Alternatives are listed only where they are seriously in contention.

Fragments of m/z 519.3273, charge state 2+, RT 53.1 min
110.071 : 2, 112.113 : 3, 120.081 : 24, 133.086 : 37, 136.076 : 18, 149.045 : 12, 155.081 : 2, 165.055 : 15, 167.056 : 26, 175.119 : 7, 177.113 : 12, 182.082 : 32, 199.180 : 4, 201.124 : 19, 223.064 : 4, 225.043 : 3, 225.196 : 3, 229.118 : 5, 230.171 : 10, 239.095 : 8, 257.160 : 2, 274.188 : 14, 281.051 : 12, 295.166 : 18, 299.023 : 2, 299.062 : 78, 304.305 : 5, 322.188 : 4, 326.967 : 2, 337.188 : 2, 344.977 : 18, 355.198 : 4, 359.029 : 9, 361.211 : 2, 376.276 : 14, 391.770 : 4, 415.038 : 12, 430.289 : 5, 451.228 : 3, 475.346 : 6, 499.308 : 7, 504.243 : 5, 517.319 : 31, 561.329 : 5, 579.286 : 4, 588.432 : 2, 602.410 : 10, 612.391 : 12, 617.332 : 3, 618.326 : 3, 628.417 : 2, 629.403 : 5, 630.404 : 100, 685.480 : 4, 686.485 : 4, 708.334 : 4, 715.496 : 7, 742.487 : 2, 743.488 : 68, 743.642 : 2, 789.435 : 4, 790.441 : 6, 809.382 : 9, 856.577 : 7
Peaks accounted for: y1 +Y at 182.082 | y2 +L at 295.166 | b2 +[+229.1629]-SL at 430.289 | b3 +S at 517.319 | b4 +L at 630.404 | b5 +I at 743.488 | b6 +L at 856.577 | b3-H2O at 499.308 | b4-H2O at 612.391 | a4 at 602.410 | a5 at 715.496 | imm Y at 136.076 | intact tag at 230.171
Call: [+229.1629]-SLSLILY
P(correct): 0.90
Competing matches: none
Calculated mass: 1036.6371 Da | Error: +2.8 ppm | Share of listed intensity explained: 42% | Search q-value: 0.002 | Observed mass: 1036.640 Da | Specificity: one end was not made by the enzyme | Order not fixed by the main ion series: S1-L2

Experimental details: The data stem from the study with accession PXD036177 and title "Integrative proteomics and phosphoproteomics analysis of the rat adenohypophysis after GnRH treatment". The sample was prepared from Rattus norvegicus. Experimental condition: material: adenohypophysis; multiplexed conditions: negative control and GnRH (gonadorelin) treated. Proteins were subjected to digestion with trypsin. MS/MS on Q Exactive HF, fragmentation by HCD.